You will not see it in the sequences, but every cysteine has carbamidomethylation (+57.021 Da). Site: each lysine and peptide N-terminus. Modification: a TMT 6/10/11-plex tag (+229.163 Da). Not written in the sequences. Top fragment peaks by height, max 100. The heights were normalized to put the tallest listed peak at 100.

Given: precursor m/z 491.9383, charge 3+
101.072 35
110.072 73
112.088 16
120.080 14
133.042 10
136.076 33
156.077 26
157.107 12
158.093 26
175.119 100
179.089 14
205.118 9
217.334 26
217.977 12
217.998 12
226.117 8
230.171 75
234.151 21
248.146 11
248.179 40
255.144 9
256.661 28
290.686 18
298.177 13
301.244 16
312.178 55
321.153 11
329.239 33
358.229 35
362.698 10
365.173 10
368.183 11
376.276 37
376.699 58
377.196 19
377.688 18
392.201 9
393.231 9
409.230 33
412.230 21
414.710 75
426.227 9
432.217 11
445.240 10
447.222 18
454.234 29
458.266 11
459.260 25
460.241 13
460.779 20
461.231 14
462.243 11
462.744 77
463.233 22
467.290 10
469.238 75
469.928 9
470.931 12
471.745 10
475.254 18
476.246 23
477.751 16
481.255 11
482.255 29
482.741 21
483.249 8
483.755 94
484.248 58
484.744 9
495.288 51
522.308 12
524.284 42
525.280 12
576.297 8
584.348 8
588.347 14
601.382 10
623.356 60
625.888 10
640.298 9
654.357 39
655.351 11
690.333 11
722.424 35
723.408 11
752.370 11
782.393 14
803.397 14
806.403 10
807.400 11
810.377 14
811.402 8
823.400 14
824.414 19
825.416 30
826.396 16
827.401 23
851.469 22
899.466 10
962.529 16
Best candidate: QHQEVVSVYR
Assignment confidence: very high, 99%
Not ruled out: n/a
Modified residues: only the fixed ones | Elemental formula: C62[13C]4H105N18[15N]O19 | Precursor mass error: -0.5 ppm | Matched intensity: 34% | Bond coverage: 7 of 9 | Measured neutral mass: 1472.793 Da | Stretches of unproven order: S7-Y9
Interpreted peaks:
  175.12 y1
  524.28 y4
  722.42 y6
  358.23 b1
  495.29 b2
  248.15 b2^2
  623.36 b3
  312.18 b3^2
  376.70 b4^2
  851.47 b5
  426.23 b5^2
  157.11 y1-18
  158.09 y1-17
  321.15 y2-17
  481.26 y8-18^2
  368.18 b4-17^2
  467.29 a2
  101.07 Q immonium
  110.07 H immonium
  112.09 R-17 immonium
  136.08 Y immonium
  230.17 intact tag

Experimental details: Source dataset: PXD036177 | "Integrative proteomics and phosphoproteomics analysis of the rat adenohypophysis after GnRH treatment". Sample origin: Rattus norvegicus. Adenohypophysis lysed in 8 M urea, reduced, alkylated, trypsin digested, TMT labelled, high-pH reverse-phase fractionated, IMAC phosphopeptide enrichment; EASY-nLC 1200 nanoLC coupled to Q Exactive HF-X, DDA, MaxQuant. Proteins were subjected to digestion with trypsin. Fragmentation | HCD.